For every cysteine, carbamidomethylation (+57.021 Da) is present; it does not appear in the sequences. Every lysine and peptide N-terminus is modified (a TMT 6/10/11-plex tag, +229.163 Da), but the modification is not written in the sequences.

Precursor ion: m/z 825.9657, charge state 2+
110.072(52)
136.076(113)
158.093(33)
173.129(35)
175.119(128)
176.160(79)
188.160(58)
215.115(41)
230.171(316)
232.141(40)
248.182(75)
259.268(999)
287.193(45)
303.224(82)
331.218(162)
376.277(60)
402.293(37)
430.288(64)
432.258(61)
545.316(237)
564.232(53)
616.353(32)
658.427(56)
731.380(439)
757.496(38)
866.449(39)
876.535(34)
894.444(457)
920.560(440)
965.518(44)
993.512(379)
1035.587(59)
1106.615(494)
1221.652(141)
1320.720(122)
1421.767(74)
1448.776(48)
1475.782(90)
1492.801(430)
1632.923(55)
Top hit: TVDADYVLITVGR
Chance of being right: 99%
Calculated mass: 1649.9191 Da | Precursor error: -1.4 ppm | Matched intensity: 65% | Backbone bonds with an ion: 11 of 12 | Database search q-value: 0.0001 | Observed mass: 1649.917 Da | Order not shown by the fragments: none
Explained peaks:
110.072(52) = unassigned
136.076(113) = imm(Y)
158.093(33) = y1-NH3
173.129(35) = unassigned
175.119(128) = y1
176.160(79) = unassigned
188.160(58) = unassigned
215.115(41) = y2-NH3
230.171(316) = cleaved tag
232.141(40) = y2
248.182(75) = unassigned
259.268(999) = unassigned
287.193(45) = unassigned
303.224(82) = a1
331.218(162) = b1
376.277(60) = unassigned
402.293(37) = a2
430.288(64) = b2
432.258(61) = y4
545.316(237) = b3
564.232(53) = unassigned
616.353(32) = b4
658.427(56) = y6
731.380(439) = b5
757.496(38) = y7
866.449(39) = a6
876.535(34) = unassigned
894.444(457) = b6
920.560(440) = y8
965.518(44) = a7
993.512(379) = b7
1035.587(59) = y9
1106.615(494) = y10
1221.652(141) = y11
1320.720(122) = b10
1421.767(74) = unassigned
1448.776(48) = unassigned
1475.782(90) = unassigned
1492.801(430) = unassigned
1632.923(55) = unassigned

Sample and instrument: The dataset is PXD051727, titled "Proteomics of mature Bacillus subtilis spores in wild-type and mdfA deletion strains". In terms of species, the sample is from Bacillus subtilis PY79. Sample conditions: strain: PY79; material: mature spores; extract: high pH reversed-phase peptide fraction; fraction: 4. Enzyme: trypsin. What were the spectra measured on? Orbitrap Fusion.